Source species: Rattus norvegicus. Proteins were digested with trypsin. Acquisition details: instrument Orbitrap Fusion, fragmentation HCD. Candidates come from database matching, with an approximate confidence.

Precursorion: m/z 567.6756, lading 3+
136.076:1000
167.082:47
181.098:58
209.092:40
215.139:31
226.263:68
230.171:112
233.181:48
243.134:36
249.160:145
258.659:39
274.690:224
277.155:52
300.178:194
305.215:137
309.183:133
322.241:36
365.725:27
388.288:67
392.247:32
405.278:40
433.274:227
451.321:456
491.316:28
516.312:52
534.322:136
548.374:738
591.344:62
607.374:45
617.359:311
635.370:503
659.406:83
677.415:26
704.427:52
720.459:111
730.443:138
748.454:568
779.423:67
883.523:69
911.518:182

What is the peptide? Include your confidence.
[TMTpro]-QTTLYLEPK[TMTpro]
Probability: 0.99
Close rivals: nothing close

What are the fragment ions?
{"immonium Y": 136.076, "TL internal": 215.139, "LE internal": 243.134, "LY-CO internal": 249.160, "y_2^2": 274.690, "LY internal": 277.155, "whole tag": 305.215, "a_1": 405.278, "b_1": 433.274, "y_1": 451.321, "b_2-H2O": 516.312, "b_2": 534.322, "y_2": 548.374, "a_3": 607.374, "b_3-H2O": 617.359, "b_3": 635.370, "y_3-H2O": 659.406, "y_3": 677.415, "a_4": 720.459, "b_4-H2O": 730.443, "b_4": 748.454, "a_5": 883.523, "b_5": 911.518}

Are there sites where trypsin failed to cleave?
The peptide contains none.